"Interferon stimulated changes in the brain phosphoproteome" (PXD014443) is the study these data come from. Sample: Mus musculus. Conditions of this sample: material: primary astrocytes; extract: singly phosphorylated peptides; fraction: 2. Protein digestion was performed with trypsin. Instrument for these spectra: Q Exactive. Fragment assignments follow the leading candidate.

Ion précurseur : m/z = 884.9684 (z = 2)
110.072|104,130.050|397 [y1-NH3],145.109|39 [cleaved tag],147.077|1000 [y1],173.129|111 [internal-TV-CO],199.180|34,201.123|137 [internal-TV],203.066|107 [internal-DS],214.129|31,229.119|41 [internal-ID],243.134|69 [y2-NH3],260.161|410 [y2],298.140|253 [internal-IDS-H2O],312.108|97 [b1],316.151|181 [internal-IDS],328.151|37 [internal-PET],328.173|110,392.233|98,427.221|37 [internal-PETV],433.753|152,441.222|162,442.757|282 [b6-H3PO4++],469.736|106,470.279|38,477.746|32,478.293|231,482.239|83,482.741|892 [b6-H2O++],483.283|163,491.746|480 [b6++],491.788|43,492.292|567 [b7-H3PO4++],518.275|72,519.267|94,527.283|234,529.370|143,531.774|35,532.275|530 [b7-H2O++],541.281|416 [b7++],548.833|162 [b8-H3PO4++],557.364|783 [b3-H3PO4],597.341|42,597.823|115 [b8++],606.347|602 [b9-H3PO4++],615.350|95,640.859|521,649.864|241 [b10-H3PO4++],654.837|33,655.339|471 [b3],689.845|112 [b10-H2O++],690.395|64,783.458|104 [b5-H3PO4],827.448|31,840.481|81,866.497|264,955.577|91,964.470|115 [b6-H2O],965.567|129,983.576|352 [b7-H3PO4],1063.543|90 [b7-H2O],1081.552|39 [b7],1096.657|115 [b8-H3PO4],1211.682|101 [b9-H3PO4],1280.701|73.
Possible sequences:
1. [iTRAQ4plex]-S[Phospho]AK[iTRAQ4plex]PETVIDSLLQ - very high, 99%
PTMs: an iTRAQ 4-plex tag on the N-terminus, phosphorylation on S1 and an iTRAQ 4-plex tag on K3 | Theoretical neutral mass: 1767.9263 Da | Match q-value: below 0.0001 | Protein: Kinesin-like protein KIF3A (Kif3a, P28741) | Residues: 689-701 | Order not fixed by the main ion series: A2-K3, P4-T6, D9-L11